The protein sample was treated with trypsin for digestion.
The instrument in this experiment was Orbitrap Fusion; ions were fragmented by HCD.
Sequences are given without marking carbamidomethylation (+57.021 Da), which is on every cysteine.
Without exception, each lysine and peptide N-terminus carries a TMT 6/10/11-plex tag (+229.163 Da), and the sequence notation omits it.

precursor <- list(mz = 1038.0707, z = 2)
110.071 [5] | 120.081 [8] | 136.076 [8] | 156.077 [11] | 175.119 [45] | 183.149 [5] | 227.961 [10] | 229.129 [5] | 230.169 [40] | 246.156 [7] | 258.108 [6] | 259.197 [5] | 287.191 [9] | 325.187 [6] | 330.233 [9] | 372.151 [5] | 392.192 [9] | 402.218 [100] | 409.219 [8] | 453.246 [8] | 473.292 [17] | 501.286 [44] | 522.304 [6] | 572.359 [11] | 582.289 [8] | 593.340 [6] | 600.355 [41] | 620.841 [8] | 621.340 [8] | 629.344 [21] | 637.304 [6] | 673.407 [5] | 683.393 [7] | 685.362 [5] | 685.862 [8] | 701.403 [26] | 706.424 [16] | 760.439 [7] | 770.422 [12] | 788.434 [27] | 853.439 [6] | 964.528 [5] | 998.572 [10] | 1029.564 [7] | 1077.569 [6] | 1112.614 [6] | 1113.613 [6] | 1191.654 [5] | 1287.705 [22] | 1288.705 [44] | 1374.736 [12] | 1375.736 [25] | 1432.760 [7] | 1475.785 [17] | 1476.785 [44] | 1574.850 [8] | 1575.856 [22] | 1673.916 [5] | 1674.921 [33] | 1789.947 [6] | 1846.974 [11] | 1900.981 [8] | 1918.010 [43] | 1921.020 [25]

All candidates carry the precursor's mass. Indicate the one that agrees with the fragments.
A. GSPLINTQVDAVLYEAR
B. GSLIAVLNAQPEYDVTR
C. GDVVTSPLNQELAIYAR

C fits best. Matched fragment ions of the b and y series: 3 for A, 2 for B and 20 for C.

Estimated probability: 99%
Identified fragments: {"175.119": "y(1)", "246.156": "y(2)", "409.219": "y(3)", "522.304": "y(4)", "593.340": "y(5)", "706.424": "y(6)", "1077.569": "y(9)", "1287.705": "y(11)", "1374.736": "y(12)", "1475.785": "y(13)", "1574.850": "y(14)", "1673.916": "y(15)", "287.191": "b(1)", "402.218": "b(2)", "501.286": "b(3)", "600.355": "b(4)", "701.403": "b(5)", "788.434": "b(6)", "998.572": "b(8)", "1112.614": "b(9)", "229.129": "y(2)-NH3", "392.192": "y(3)-NH3", "683.393": "b(5)-H2O", "770.422": "b(6)-H2O", "259.197": "a(1)", "473.292": "a(3)", "572.359": "a(4)", "673.407": "a(5)", "760.439": "a(6)", "1029.564": "precursor-NH3^2+", "258.108": "int(QE)", "325.187": "int(PLN)", "372.151": "int(NQE)", "453.246": "int(PLNQ)", "582.289": "int(PLNQE)", "136.076": "immonium Y", "230.169": "cleaved tag", "1113.613": "b(9) isotope"}